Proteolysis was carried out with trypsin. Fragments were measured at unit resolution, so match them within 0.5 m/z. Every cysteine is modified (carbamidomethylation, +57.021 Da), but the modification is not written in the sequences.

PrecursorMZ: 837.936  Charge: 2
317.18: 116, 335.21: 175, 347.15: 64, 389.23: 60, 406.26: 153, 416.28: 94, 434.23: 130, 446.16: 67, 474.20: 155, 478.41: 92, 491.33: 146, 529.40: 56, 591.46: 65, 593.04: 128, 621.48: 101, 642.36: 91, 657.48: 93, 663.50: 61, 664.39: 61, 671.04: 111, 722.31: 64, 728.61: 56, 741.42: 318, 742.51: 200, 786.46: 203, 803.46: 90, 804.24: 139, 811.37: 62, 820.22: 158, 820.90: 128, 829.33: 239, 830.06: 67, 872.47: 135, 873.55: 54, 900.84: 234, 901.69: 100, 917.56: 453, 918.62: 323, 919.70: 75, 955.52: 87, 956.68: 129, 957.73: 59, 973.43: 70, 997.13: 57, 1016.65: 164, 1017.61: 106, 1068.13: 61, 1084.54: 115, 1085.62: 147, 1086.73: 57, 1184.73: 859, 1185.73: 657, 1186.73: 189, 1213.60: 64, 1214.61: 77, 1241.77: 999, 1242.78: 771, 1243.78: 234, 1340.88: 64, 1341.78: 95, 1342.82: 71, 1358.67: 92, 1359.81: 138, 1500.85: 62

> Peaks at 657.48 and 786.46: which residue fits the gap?
The residue mass of glutamate (E) is 129.04, which matches the gap of 128.98.

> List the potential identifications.
YGNVGPAVMEQLVAAR - near certain, 99%

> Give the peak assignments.
529.40 [y5], 657.48 [y6], 786.46 [y7], 917.56 [y8], 1016.65 [y9], 1184.73 [y11], 593.04 [y11^2+], 1241.77 [y12], 621.48 [y12^2+], 671.04 [y13^2+], 335.21 [b3], 434.23 [b4], 491.33 [b5], 1358.67 [b13], 1500.85 [b15], 474.20 [b5-NH3], 642.36 [b7-NH3], 741.42 [b8-NH3], 872.47 [b9-NH3], 1341.78 [b13-NH3], 406.26 [a4], 317.18 [b3-H2O or y3], 416.28 [b4-H2O or y4], 829.33 [parent-H2O^2+], 742.51 [b8-NH3 13C], 873.55 [b9-NH3 13C], 918.62 [y8 13C], 1017.61 [y9 13C], 1185.73 [y11 13C], 1242.78 [y12 13C], 1342.82 [b13-NH3 13C]

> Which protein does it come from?
Uncharacterized protein (CHLRE_12g510550v5, A0A2K3D2L5), residues 860 to 875.